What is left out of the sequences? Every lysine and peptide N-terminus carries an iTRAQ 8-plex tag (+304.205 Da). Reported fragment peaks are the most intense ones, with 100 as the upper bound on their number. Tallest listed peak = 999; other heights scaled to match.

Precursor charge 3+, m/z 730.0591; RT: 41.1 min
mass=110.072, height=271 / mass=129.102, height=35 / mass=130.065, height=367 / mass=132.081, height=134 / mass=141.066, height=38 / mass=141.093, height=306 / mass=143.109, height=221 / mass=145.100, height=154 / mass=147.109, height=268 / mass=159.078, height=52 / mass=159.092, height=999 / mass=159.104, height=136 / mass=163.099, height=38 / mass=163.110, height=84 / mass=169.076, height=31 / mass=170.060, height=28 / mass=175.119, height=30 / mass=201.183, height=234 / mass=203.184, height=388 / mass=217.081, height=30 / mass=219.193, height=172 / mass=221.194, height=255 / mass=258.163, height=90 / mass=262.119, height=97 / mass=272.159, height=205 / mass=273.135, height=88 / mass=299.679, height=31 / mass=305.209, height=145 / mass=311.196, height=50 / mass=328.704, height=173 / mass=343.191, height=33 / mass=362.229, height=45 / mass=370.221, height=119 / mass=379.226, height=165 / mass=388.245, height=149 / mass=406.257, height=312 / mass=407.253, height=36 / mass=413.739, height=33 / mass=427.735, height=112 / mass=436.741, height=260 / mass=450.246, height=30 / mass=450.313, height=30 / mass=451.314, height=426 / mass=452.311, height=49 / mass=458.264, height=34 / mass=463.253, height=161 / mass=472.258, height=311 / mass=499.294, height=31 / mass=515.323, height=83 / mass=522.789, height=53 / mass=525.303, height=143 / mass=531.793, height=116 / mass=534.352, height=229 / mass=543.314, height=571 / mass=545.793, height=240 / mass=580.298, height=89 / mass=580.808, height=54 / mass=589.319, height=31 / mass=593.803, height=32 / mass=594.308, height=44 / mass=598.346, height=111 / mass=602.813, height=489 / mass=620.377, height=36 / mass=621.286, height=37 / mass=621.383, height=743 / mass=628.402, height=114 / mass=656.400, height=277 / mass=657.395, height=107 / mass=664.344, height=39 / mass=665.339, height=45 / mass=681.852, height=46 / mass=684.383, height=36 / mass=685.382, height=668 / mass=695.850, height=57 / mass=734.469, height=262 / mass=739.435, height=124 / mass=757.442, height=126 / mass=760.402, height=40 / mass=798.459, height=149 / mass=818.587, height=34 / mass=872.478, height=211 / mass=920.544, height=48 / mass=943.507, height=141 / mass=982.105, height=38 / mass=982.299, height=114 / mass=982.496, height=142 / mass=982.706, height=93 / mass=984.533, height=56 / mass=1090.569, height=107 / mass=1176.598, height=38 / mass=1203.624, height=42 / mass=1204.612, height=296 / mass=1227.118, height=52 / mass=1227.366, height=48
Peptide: THITN[Deamidated]AFNWLSM[Oxidation]K
Confidence: very strong, 99%
Next best: none
Calculated monoisotopic mass: 2187.1608 Da
Precursor mass error: -2.4 ppm
Bonds covered: 12 of 12
Precursor neutral mass: 2187.155 Da
Order taken from the database: none
Labelled peaks: imm. W (159.092); y_3-CH4SO (621.383); y_3 (685.382); b_2 (543.314); b_8^2 (602.813); y_1 (451.314); b_1 (406.257); b_6^2 (472.258); b_8 (1204.612); b_3 (656.400); imm. H (110.072); y_4-CH4SO (734.469); b_5^2 (436.741); b_7^2 (545.793); y_2-CH4SO (534.352); b_5 (872.478); b_2^2 (272.159); b_3^2 (328.704); b_4^2 (379.226); b_6-H2O^2 (463.253); y_4 (798.459); tag ion (305.209); b_2-H2O (525.303); b_6 (943.507); b_4 (757.442); b_4-H2O (739.435); b_4-H2O^2 (370.221); a_3 (628.402); b_5-H2O^2 (427.735); y_2 (598.346); b_7 (1090.569); internal FN (262.119); a_2 (515.323); b_9^2 (695.850); y_5 (984.533); y_3-CH4SO^2 (311.196); y_5-CH4SO (920.544); b_8-NH3^2 (594.308); y_3^2 (343.191); b_8-H2O^2 (593.803); y_2^2 (299.679); internal TN[Deamidated] (217.081)

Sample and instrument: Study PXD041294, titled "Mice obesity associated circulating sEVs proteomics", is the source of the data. Experimental condition: organism: Mus musculus; strain: C57BL/6; material: circulating small extracellular vesicles from blood; extract: ultracentrifugation-purified small extracellular vesicles, tryptic peptides; diet: control diet and high fat diet samples mixed (iTRAQ). Protein digestion was performed with trypsin. What were the spectra measured on? Q Exactive.